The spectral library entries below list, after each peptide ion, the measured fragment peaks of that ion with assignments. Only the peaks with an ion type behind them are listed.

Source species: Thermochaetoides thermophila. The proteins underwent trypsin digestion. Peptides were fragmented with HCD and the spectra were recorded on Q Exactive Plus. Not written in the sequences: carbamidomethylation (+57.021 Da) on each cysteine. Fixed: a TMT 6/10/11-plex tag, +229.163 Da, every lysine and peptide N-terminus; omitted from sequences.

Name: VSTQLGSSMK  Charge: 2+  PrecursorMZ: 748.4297
<pre>
m/z: 230.170; Int: 100 [cleaved tag]
m/z: 301.243; Int: 38 [a1]
m/z: 329.237; Int: 67 [b1]
m/z: 376.274; Int: 41 [y1]
m/z: 416.269; Int: 28 [b2]
m/z: 489.321; Int: 7 [a3]
m/z: 499.306; Int: 5 [b3-H2O]
m/z: 507.315; Int: 18 [y2]
m/z: 517.317; Int: 25 [b3]
m/z: 594.347; Int: 18 [y3]
m/z: 617.382; Int: 10 [a4]
m/z: 627.365; Int: 7 [b4-H2O]
m/z: 645.376; Int: 60 [b4]
m/z: 681.379; Int: 23 [y4]
m/z: 738.401; Int: 95 [y5]
m/z: 739.423; Int: 51 [prec-H2O(2+)]
m/z: 739.924; Int: 54 [prec-H2O(2+) 13C]
m/z: 758.460; Int: 45 [b5]
m/z: 815.482; Int: 20 [b6]
m/z: 851.484; Int: 50 [y6]
m/z: 874.519; Int: 5 [a7]
m/z: 902.514; Int: 16 [b7]
m/z: 961.539; Int: 6 [y7-H2O]
m/z: 962.519; Int: 10 [y7-NH3]
m/z: 971.532; Int: 7 [b8-H2O]
m/z: 979.545; Int: 24 [y7]
m/z: 989.546; Int: 17 [b8]
m/z: 1080.589; Int: 27 [y8]
m/z: 1102.573; Int: 5 [b9-H2O]
m/z: 1120.584; Int: 13 [b9]
m/z: 1149.609; Int: 7 [y9-H2O]
m/z: 1167.622; Int: 98 [y9]
</pre>
Estimated confidence: secure

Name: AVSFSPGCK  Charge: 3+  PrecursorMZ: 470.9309
<pre>
m/z: 120.081; Int: 22 [immonium F]
m/z: 133.043; Int: 4 [immonium C(cam)]
m/z: 155.081; Int: 10 [int(PG)]
m/z: 157.097; Int: 3 [int(SP-CO)]
m/z: 185.092; Int: 2 [int(SP)]
m/z: 230.170; Int: 26 [cleaved tag]
m/z: 268.656; Int: 5 [y2(2+)]
m/z: 273.211; Int: 4 [a1]
m/z: 301.207; Int: 16 [b1]
m/z: 315.111; Int: 3 [int(PGC)]
m/z: 345.693; Int: 44 [y4(2+)]
m/z: 372.280; Int: 5 [a2]
m/z: 376.275; Int: 34 [y1]
m/z: 389.209; Int: 2 [y5(2+)]
m/z: 400.275; Int: 23 [b2]
m/z: 459.312; Int: 3 [a3]
m/z: 469.296; Int: 17 [b3-H2O]
m/z: 487.307; Int: 60 [b3]
m/z: 536.305; Int: 41 [y2]
m/z: 593.327; Int: 100 [y3]
m/z: 606.381; Int: 21 [a4]
m/z: 616.364; Int: 13 [b4-H2O]
m/z: 634.375; Int: 53 [b4]
m/z: 690.380; Int: 42 [y4]
m/z: 693.412; Int: 17 [a5]
m/z: 703.397; Int: 14 [b5-H2O]
m/z: 721.407; Int: 41 [b5]
m/z: 777.412; Int: 3 [y5]
</pre>
Estimated confidence: secure

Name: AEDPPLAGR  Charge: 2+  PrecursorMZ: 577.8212
<pre>
m/z: 158.092; Int: 2 [y1-NH3]
m/z: 175.118; Int: 5 [y1]
m/z: 230.170; Int: 16 [cleaved tag]
m/z: 286.150; Int: 2 [y3-NH3]
m/z: 301.207; Int: 2 [b1]
m/z: 430.250; Int: 5 [b2]
m/z: 513.309; Int: 2 [y5]
m/z: 545.276; Int: 81 [b3]
m/z: 593.336; Int: 4 [y6-NH3]
m/z: 610.365; Int: 100 [y6]
m/z: 642.327; Int: 4 [b4]
m/z: 852.464; Int: 2 [b6]
</pre>
Estimated confidence: secure

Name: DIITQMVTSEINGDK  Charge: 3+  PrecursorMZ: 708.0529
<pre>
m/z: 104.053; Int: 21 [immonium M]
m/z: 171.076; Int: 6 [int(TS-H2O)]
m/z: 189.087; Int: 3 [int(TS)]
m/z: 199.071; Int: 3 [int(SE-H2O)]
m/z: 201.123; Int: 5 [int(VT)]
m/z: 212.102; Int: 5 [int(TQ-H2O)]
m/z: 217.081; Int: 6 [int(SE)]
m/z: 230.113; Int: 6 [int(TQ)]
m/z: 230.170; Int: 18 [cleaved tag]
m/z: 300.118; Int: 8 [int(TSE-H2O)]
m/z: 318.129; Int: 4 [int(TSE)]
m/z: 332.163; Int: 3 [int(MVT)]
m/z: 345.196; Int: 3 [b1]
m/z: 376.275; Int: 40 [y1]
m/z: 458.280; Int: 15 [b2]
m/z: 491.301; Int: 12 [y2]
m/z: 548.323; Int: 50 [y3]
m/z: 571.364; Int: 36 [b3]
m/z: 645.340; Int: 14 [y4-NH3]
m/z: 654.402; Int: 12 [b4-H2O]
m/z: 662.366; Int: 89 [y4]
m/z: 672.412; Int: 17 [b4]
m/z: 758.425; Int: 8 [y5-NH3]
m/z: 772.475; Int: 6 [a5]
m/z: 775.450; Int: 38 [y5]
m/z: 782.460; Int: 10 [b5-H2O]
m/z: 800.470; Int: 100 [b5]
m/z: 886.483; Int: 3 [y6-H2O]
m/z: 887.459; Int: 3 [y6-NH3]
m/z: 903.514; Int: 7 [a6]
m/z: 904.497; Int: 12 [y6]
m/z: 931.511; Int: 65 [b6]
m/z: 974.500; Int: 4 [y7-NH3]
m/z: 991.525; Int: 16 [y7]
m/z: 1030.580; Int: 21 [b7]
m/z: 1075.548; Int: 6 [y8-NH3]
m/z: 1092.572; Int: 20 [y8]
m/z: 1131.625; Int: 5 [b8]
</pre>
Estimated confidence: secure

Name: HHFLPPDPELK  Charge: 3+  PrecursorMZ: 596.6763
<pre>
m/z: 110.071; Int: 15 [immonium H]
m/z: 120.080; Int: 17 [immonium F]
m/z: 199.107; Int: 4 [int(PE-CO)]
m/z: 213.087; Int: 8 [int(PD)]
m/z: 227.102; Int: 5 [int(PE)]
m/z: 230.170; Int: 37 [cleaved tag]
m/z: 252.647; Int: 18 [b2(2+)]
m/z: 310.139; Int: 35 [int(PPD)]
m/z: 326.181; Int: 29 [b3(2+)]
m/z: 339.234; Int: 4 [a1]
m/z: 358.230; Int: 24 [y4(2+)]
m/z: 367.228; Int: 21 [b1]
m/z: 376.275; Int: 34 [y1]
m/z: 382.723; Int: 16 [b4(2+)]
m/z: 464.269; Int: 8 [y6(2+)]
m/z: 476.292; Int: 4 [a2]
m/z: 489.358; Int: 26 [y2]
m/z: 504.287; Int: 46 [b2]
m/z: 512.796; Int: 94 [y7(2+)]
m/z: 618.402; Int: 12 [y3]
m/z: 623.361; Int: 8 [a3]
m/z: 651.355; Int: 52 [b3]
m/z: 715.454; Int: 100 [y4]
m/z: 736.445; Int: 15 [a4]
m/z: 764.439; Int: 65 [b4]
m/z: 830.482; Int: 13 [y5]
m/z: 927.533; Int: 26 [y6]
m/z: 1024.587; Int: 13 [y7]
</pre>
Estimated confidence: secure